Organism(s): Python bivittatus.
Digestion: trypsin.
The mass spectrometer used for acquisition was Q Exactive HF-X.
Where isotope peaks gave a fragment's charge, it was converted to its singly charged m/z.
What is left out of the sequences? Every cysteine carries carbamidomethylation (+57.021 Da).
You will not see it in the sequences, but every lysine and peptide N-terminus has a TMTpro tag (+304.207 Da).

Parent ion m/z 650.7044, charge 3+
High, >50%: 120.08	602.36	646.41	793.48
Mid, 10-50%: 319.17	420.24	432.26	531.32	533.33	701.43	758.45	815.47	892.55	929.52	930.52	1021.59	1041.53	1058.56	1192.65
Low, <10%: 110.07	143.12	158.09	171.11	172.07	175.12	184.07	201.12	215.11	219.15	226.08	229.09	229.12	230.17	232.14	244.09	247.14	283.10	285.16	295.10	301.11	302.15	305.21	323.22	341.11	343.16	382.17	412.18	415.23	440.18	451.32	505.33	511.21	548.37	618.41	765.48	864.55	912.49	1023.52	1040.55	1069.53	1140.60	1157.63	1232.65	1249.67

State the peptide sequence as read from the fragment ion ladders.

From precursor m/z 650.7044 and charge 3+, the neutral mass comes to 1949.091 Da.

y series | from C-terminus | start H2O + H+ (19.018):
y1 175.12: +156.10 = R
y2 232.14: +57.02 = G
y3 319.17: +87.03 = S
y4 432.26: +113.09 = L/I
y5 531.32: +99.06 = V
y6 602.36: +71.04 = A
y7 701.43: +99.07 = V
y8 758.45: +57.02 = G
y9 815.47: +57.02 = G
y10 929.52: +114.05 = N
y11 1058.56: +129.04 = E
y12 1157.63: +99.07 = V
Intact peptide (MH+) less the final y ion: 792.47 = a stretch of undetermined residues

Here is the b series, read from the N-terminus and starting from a proton (1.007):
b1 420.24: +419.23 = D with the terminal +304.21
b2 533.33: +113.09 = L/I
b3 646.41: +113.08 = L/I
b4 793.48: +147.07 = F
b5 892.55: +99.07 = V
b6 1021.59: +129.04 = E
b8 1192.65: +171.06 = a gap, perhaps G + N
b9 1249.67: +57.02 = G

Sequence matched: DLLFVENGGVAVLSGR (theoretical mass 1949.091 Da). Caveat: nothing in these steps tells L from I.

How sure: 0.99
Peak assignments:
y1 175.12
y2 232.14
y3 319.17
y4 432.26
y5 531.32
y6 602.36
y7 701.43
y8 758.45
y9 815.47
y10 929.52
y11 1058.56
y12 1157.63
b1 420.24
b2 533.33
b3 646.41
b4 793.48
b5 892.55
b6 1021.59
b8 1192.65
b9 1249.67
y1-NH3 158.09
y2-NH3 215.11
y3-NH3 302.15
y4-NH3 415.23
y10-NH3 912.49
y11-H2O 1040.55
y11-NH3 1041.53
y12-NH3 1140.60
b9-NH3 1232.65
a2 505.33
a3 618.41
a4 765.48
a5 864.55
VA-CO internal 143.12
VA internal 171.11
NG internal 172.07
LS internal 201.12
FV-CO internal 219.15
EN-H2O internal 226.08
NGG internal 229.09
VE internal 229.12
EN internal 244.09
FV internal 247.14
ENG-H2O internal 283.10
GGVA internal 285.16
ENG internal 301.11
VEN internal 343.16
Imm-F 120.08
intact tag 305.21